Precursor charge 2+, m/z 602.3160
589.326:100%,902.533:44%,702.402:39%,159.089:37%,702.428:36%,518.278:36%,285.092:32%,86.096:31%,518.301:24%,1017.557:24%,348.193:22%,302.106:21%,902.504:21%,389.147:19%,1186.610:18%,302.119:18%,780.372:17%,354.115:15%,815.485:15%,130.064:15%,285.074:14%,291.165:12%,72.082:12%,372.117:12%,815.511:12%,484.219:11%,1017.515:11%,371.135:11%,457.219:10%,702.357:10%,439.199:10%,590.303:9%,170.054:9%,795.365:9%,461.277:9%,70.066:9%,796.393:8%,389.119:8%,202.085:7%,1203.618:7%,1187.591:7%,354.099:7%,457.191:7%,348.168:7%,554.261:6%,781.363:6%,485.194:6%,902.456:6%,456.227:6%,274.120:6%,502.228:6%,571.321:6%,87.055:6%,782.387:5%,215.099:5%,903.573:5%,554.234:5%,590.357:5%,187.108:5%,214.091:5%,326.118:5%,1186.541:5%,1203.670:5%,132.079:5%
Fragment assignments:
291.165	y3 +SGK
348.193	y4 +G
461.277	y5 +L
518.301	y6 +G
589.326	y7 +A
702.402	y8 +I
815.511	y9 +L
902.533	y10 +S
1017.557	y11 +D
302.119	b2 +WD
389.147	b3 +S
502.228	b4 +L
187.108	y2-NH3
571.321	y7-H2O
371.135	b3-H2O
484.219	b4-H2O
274.120	a2
202.085	GSG internal
86.096	L/I immonium
159.089	W immonium
Best hit: WDSLIAGLGSGK
Reliability: confident
Theoretical neutral mass: 1202.6295 Da; Precursor mass error: -10.0 ppm; Cleavages seen: 9 of 11

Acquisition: Sample details: organism: Lactobacillus reuteri; strain: ATCC 23272; material: cell pellet; time: 60 h growth; medium: MRS broth, anaerobic. The proteins were cleaved with trypsin. The instrument was TripleTOF 5600.